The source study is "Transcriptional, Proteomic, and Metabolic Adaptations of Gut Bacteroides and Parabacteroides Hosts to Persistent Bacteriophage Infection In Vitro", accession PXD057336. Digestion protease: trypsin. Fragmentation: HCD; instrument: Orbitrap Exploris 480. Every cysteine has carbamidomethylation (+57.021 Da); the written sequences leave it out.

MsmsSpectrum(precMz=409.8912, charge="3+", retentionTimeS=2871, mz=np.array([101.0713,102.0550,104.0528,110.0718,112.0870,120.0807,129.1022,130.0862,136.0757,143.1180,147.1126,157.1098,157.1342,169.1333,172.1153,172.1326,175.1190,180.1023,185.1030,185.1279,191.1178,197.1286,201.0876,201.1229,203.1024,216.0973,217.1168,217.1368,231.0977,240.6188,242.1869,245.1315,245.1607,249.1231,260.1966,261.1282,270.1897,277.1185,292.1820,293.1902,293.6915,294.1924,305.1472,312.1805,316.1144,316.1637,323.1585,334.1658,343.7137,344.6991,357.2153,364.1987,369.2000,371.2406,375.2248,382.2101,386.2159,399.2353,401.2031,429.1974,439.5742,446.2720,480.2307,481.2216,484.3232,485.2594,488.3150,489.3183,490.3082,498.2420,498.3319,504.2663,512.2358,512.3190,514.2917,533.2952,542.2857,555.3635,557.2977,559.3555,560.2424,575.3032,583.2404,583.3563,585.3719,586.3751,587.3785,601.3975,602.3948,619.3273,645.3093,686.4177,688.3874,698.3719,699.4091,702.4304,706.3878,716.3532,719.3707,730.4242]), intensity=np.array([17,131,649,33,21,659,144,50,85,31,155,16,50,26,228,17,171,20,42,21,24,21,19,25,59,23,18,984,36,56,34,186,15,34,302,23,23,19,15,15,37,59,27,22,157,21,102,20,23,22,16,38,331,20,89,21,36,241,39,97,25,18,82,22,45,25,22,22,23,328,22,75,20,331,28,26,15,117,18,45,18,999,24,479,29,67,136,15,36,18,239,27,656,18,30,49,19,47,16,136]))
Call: RLELAFEGHR, probability 0.95
Modified residues: none
Molecular formula: C54H86N18O15
Calculated monoisotopic mass: 1226.6520 Da
Share of listed intensity explained: 37%
Bond coverage: 8 of 9
Precursor neutral mass: 1226.652 Da
Ions assigned: immonium F (120.0807); b5 (583.3563); y3 (369.2000); b4 (512.3190); y4 (498.2420); b3 (399.2353); y5 (645.3093); y1 (175.1190); b6 (730.4242); immonium E (102.0550); a5 (555.3635); y5²⁺ (323.1585); y4-H2O (480.2307); y4-H2O²⁺ (240.6188); a6 (702.4304); y6 (716.3532); a4 (484.3232); y3²⁺ (185.1030); immonium H (110.0718); b3-H2O²⁺ (191.1178); b2 (270.1897); y2 (312.1805); immonium R-NH3 (112.0870); b3-NH3 (382.2101); a3 (371.2406); y1-H2O (157.1098); b5²⁺ (292.1820)
Probable second peptide in the scan: MLAEDLK/2 at m/z 410.22, with y1 (147.1126); b2 (245.1315); y2 (260.1966); y3 (375.2248); y4 (504.2663); b5 (560.2424); y5 (575.3032); y6 (688.3874)